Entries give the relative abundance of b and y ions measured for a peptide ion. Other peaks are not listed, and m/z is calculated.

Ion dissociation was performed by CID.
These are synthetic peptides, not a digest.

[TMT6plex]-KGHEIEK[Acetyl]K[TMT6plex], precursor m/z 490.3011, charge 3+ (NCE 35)
188.642	2	y1^2
273.694	4	y2^2
276.676	37	b3^2
338.216	6	y3^2
341.198	100	b4^2
358.265	2	b1
376.276	63	y1
394.758	10	y4^2
397.740	35	b5^2
415.287	25	b2
459.279	25	y5^2
462.261	50	b6^2
527.808	17	y6^2
546.381	40	y2
547.314	42	b7^2
552.346	19	b3
556.319	4	y7^2
675.424	46	y3
681.388	17	b4
788.508	22	y4
794.472	3	b5
917.551	5	y5

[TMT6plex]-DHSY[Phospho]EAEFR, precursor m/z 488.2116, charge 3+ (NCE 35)
175.119	4	y1
241.632	4	b2^2
285.148	6	b3^2
322.187	55	y2
345.197	7	b1
406.663	17	b4^2
451.230	10	y3
471.184	29	b5^2
482.256	100	b2
506.702	20	b6^2
522.267	16	y4
559.719	2	y8^2
569.288	2	b3
571.224	40	b7^2
644.758	3	b8^2
651.310	22	y5
812.318	1	b4
894.339	5	y6
981.371	1	y7

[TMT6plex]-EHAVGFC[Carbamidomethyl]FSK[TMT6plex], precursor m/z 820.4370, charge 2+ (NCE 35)
359.213	24	b1
376.276	14	y1
463.308	12	y2
496.272	36	b2
567.309	56	b3
572.805	3	y8^2
610.376	16	y3
632.803	5	b9^2
641.334	12	y9^2
666.377	52	b4
723.399	16	b5
770.407	40	y4
870.467	15	b6
917.475	15	y5
974.497	100	y6
1030.498	5	b7
1073.565	55	y7
1144.602	38	y8
1177.566	4	b8
1264.598	5	b9
1281.661	27	y9

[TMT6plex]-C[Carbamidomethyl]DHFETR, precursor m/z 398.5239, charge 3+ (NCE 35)
175.119	18	y1
276.167	86	y2
321.647	94	b3^2
345.172	42	y5^2
390.201	37	b1
402.685	1	y6^2
405.209	39	y3
459.702	39	b5^2
505.228	50	b2
510.226	29	b6^2
552.278	100	y4
642.287	36	b3
689.337	1	y5

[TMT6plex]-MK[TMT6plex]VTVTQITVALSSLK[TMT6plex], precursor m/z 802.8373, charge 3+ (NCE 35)
359.738	1	b2^2
376.276	34	y1
409.272	1	b3^2
459.796	2	b4^2
473.810	1	y7^2
489.360	25	y2
509.330	7	b5^2
559.854	5	b6^2
576.392	35	y3
623.883	20	b7^2
663.424	66	y4
680.425	38	b8^2
695.429	1	y11^2
718.469	2	b2
730.949	70	b9^2
776.508	33	y5
780.483	13	b10^2
816.002	100	b11^2
847.545	46	y6
872.544	38	b12^2
916.060	25	b13^2
918.585	3	b4
946.613	16	y7
959.576	8	b14^2
1016.118	7	b15^2
1017.653	6	b5
1023.651	1	y15^2
1047.661	20	y8
1118.701	3	b6
1160.745	4	y9
1246.759	3	b7
1359.843	3	b8
1389.851	1	y11
1460.891	1	b9

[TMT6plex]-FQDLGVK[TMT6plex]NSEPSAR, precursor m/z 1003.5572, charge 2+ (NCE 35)
377.239	10	b1
430.241	44	y4
505.297	12	b2
559.283	6	y5
620.324	83	b3
623.882	1	b7^2
637.357	3	y10^2
646.315	7	y6
680.903	1	b8^2
693.899	88	y11^2
724.419	2	b9^2
733.408	13	b4
751.412	5	y12^2
760.358	10	y7
788.940	12	b10^2
790.430	10	b5
815.442	4	y13^2
837.467	3	b11^2
880.983	9	b12^2
889.498	21	b6
916.501	20	b13^2
1117.616	16	y8
1216.685	5	y9
1246.756	11	b7
1273.706	17	y10
1360.799	7	b8
1386.790	100	y11
1447.831	7	b9
1501.817	8	y12
1576.874	60	b10
1629.876	10	y13
1673.926	1	b11
1831.995	13	b13

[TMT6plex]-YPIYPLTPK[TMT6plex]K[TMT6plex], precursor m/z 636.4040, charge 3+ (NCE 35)
367.270	1	y2^2
376.276	9	y1
393.234	46	b1
415.797	36	y3^2
466.321	28	y4^2
490.286	2	b2
522.863	2	y5^2
571.389	66	y6^2
603.370	15	b3
652.921	23	y7^2
709.463	4	y8^2
733.534	2	y2
757.989	100	y9^2
766.434	42	b4
830.586	38	y3
931.634	11	y4
976.570	8	b6
1044.718	2	y5
1077.618	8	b7
1141.771	17	y6
1304.834	2	y7

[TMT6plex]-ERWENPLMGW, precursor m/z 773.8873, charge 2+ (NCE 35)
262.119	4	y2
359.213	3	b1
393.159	5	y3
472.743	9	b5^2
515.314	4	b2
521.269	38	b6^2
577.811	100	b7^2
594.785	1	y9^2
603.296	12	y5
643.332	88	b8^2
671.842	57	b9^2
701.393	5	b3
717.339	6	y6
830.436	15	b4
944.479	27	b5
1032.461	1	y8
1041.531	1	b6
1154.616	18	b7
1188.562	4	y9
1285.656	8	b8
1342.677	5	b9

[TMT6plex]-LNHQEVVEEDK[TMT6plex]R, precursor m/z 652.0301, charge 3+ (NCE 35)
266.692	100	y2^2
297.682	3	b3^2
324.206	9	y3^2
343.254	8	b1
361.711	14	b4^2
388.727	12	y4^2
426.232	37	b5^2
453.248	5	y5^2
457.297	13	b2
475.766	24	b6^2
502.782	5	y6^2
525.301	7	b7^2
532.377	27	y2
552.317	30	y7^2
589.822	7	b8^2
594.356	21	b3
616.838	10	y8^2
647.404	1	y3
680.867	8	y9^2
722.415	9	b4
749.397	13	y10^2
776.446	7	y4
806.418	30	y11^2
851.457	14	b5
890.486	45	b11^2
905.489	7	y5
950.526	5	b6
1004.557	6	y6
1049.594	3	b7
1103.626	3	y7
1178.637	8	b8
1232.668	2	y8
1307.679	3	b9
1422.706	24	b10

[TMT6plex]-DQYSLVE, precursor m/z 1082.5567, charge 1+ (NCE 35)
345.197	25	b1
473.256	36	b2
636.319	43	b3
723.351	68	b4
836.435	100	b5
935.504	71	b6

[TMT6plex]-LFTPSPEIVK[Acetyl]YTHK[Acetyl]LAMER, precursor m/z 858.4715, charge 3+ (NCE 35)
304.162	5	y2
343.254	24	b1
435.202	22	y3
463.747	17	y7^2
490.323	37	b2
506.239	42	y4
514.271	11	y8^2
591.370	74	b3
595.803	18	y9^2
619.323	51	y5
680.856	32	y10^2
688.423	18	b4
692.408	59	b10^2
730.390	44	y11^2
773.940	50	b11^2
775.455	54	b5
786.932	63	y12^2
789.429	90	y6
824.463	33	b12^2
851.453	2	y13^2
872.508	14	b6
892.993	33	b13^2
899.980	22	y14^2
926.488	96	y7
943.496	13	y15^2
978.046	85	b14^2
992.022	58	y16^2
1001.551	87	b7
1027.535	100	y8
1034.588	67	b15^2
1042.546	32	y17^2
1070.106	32	b16^2
1114.635	55	b8
1116.080	69	y18^2
1135.626	25	b17^2
1190.599	96	y9
1200.148	44	b18^2
1213.703	51	b9
1360.704	43	y10
1383.808	15	b10
1459.773	18	y11
1546.872	4	b11
1572.857	1	y12
1647.920	5	b12
1701.899	1	y13
1784.978	2	b13

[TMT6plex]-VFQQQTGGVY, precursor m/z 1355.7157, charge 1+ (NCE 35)
476.307	3	b2
604.366	8	b3
732.424	13	b4
860.483	23	b5
961.530	19	b6
1018.552	13	b7
1027.484	1	y9
1075.573	35	b8
1174.642	100	b9